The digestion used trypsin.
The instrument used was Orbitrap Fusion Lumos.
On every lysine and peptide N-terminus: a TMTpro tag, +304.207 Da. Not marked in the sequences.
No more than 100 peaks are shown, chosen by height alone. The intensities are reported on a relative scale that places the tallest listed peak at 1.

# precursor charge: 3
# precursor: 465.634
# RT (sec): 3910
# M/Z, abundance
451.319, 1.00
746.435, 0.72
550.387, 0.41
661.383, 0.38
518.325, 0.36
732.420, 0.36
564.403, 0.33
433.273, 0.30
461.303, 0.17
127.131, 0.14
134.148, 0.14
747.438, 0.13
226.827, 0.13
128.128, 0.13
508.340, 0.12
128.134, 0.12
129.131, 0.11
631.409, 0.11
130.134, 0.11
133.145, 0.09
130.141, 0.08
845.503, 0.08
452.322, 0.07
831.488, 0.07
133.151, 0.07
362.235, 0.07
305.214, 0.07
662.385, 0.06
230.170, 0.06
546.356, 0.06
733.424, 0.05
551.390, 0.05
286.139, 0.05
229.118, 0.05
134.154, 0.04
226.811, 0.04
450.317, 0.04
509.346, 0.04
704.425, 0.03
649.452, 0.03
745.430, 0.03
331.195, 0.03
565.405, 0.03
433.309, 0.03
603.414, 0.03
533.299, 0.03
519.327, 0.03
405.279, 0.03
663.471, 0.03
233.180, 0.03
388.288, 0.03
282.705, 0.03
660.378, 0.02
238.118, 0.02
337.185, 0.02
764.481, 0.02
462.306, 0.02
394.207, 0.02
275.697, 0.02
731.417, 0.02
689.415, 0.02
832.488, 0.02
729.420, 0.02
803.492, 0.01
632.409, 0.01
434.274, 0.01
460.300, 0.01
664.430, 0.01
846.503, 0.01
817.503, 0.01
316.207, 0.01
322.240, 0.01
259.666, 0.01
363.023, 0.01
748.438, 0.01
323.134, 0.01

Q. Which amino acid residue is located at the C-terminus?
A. That is lysine (K).

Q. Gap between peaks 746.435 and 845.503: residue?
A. They sit 99.068 apart, and that matches valine (V) (residue mass 99.068).

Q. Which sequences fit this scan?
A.
1. GVGLDVVK, secure, 99%

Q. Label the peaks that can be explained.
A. 451.319 y1; 746.435 b5; 550.387 y2; 518.325 b3; 461.303 b2; 127.131 tag reporter; 134.148 tag reporter; 747.438 b5 iso1; 128.128 tag reporter; 128.134 tag reporter; 129.131 tag reporter; 631.409 b4; 130.134 tag reporter; 133.145 tag reporter; 130.141 tag reporter; 845.503 b6; 452.322 y1 iso1; 133.151 tag reporter; 362.235 b1; 305.214 tag ion; 551.390 y2 iso1; 286.139 internal-GLD; 229.118 internal-LD; 134.154 tag reporter; 649.452 y3; 433.309 a2; 603.414 a4; 519.327 b3 iso1; 764.481 y4; 462.306 b2 iso1; 275.697 y2(2+); 632.409 b4 iso1; 846.503 b6 iso1; 817.503 a6; 748.438 b5 iso2
Probably co-isolated: QIDAVLK/3 at m/z 465.63, with 546.356 b2; 564.403 y2; 661.383 b3; 663.471 y3; 732.420 b4; 831.488 b5